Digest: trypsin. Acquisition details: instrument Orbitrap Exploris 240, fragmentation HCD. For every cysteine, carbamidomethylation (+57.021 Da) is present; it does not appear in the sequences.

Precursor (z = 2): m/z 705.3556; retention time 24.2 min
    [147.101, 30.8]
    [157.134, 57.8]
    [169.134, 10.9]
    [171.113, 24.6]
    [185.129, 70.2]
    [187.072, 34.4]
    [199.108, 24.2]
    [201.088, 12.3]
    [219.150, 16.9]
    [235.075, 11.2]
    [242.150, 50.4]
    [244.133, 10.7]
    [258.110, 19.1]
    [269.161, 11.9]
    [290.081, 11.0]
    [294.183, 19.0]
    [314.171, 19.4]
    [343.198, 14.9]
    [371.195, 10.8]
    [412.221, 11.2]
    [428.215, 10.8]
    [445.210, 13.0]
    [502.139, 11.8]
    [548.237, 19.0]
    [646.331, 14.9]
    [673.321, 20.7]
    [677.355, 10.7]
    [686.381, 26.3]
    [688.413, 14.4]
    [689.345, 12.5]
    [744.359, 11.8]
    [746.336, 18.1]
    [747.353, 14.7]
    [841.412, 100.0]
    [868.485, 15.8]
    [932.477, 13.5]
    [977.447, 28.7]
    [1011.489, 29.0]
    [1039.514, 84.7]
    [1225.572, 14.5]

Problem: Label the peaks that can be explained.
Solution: 294.183 y2; 673.321 y5; 744.359 y6; 841.412 y7; 1039.514 y9; 1225.572 y11; 185.129 b2; 242.150 b3; 371.195 b4; 157.134 a2; 343.198 a4; 171.113 internal PT-CO; 187.072 internal GE; 199.108 internal PT; 258.110 internal AGE; 548.237 internal PATYD

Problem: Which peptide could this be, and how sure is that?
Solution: IAGEPTPATYDFK
Match confidence: high, 99%
Close rivals: none